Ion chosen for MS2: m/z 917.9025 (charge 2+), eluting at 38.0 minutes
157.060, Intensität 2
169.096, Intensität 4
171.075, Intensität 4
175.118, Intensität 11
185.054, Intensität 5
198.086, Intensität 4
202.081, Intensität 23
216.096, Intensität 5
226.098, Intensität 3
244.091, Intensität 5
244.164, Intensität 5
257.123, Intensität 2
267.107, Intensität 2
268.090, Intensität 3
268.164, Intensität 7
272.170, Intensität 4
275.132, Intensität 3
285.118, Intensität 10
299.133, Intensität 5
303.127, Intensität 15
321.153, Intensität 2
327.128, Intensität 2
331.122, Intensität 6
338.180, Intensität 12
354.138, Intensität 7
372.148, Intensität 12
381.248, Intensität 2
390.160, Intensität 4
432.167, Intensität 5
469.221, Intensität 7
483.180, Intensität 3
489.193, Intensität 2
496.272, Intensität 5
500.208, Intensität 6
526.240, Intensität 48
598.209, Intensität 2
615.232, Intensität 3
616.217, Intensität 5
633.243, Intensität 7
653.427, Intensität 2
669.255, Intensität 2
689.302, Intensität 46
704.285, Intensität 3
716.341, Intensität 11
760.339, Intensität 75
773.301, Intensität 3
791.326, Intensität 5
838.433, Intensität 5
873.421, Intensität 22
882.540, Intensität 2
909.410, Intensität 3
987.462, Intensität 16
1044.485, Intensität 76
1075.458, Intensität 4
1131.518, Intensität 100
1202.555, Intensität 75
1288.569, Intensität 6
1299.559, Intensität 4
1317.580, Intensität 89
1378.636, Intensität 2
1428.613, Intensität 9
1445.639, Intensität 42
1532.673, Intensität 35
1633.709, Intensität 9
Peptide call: SNTSQDASGNIAYGMYR [very high, 99%]
Modified residues: none | Theoretical neutral mass: 1833.7952 Da | Error: -2.6 ppm | Matched intensity: 89% | Bonds covered: 15 of 16 | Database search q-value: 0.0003 | Measured neutral mass: 1833.790 Da
Peak identities: {"y1": 175.118, "y2": 338.180, "y3": 469.221, "y4": 526.240, "y5": 689.302, "y6": 760.339, "y7": 873.421, "y8": 987.462, "y9": 1044.485, "y10": 1131.518, "y11": 1202.555, "y12": 1317.580, "y13": 1445.639, "y14": 1532.673, "y15": 1633.709, "b2": 202.081, "b3": 303.127, "b4": 390.160, "b6": 633.243, "b7": 704.285, "b11": 1075.458, "y2-NH3": 321.153, "y12-H2O": 1299.559, "y13-NH3": 1428.613, "b2-NH3": 185.054, "b3-H2O": 285.118, "b4-H2O": 372.148, "b5-H2O": 500.208, "b6-H2O": 615.232, "b6-NH3": 616.217, "b8-H2O": 773.301, "a3": 275.132, "internal NT-H2O": 198.086, "internal NT": 216.096, "internal QD": 244.091, "internal SQD": 331.122, "internal TSQD": 432.167}

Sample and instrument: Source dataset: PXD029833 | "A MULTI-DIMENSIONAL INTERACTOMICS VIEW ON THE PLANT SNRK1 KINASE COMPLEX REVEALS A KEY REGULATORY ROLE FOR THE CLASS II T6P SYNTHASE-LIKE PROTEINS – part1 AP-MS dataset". Derived from Arabidopsis thaliana. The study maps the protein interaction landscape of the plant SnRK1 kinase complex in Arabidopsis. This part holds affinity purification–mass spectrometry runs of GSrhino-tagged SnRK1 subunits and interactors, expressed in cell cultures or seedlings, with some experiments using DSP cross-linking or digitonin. Proteolytic enzyme: trypsin.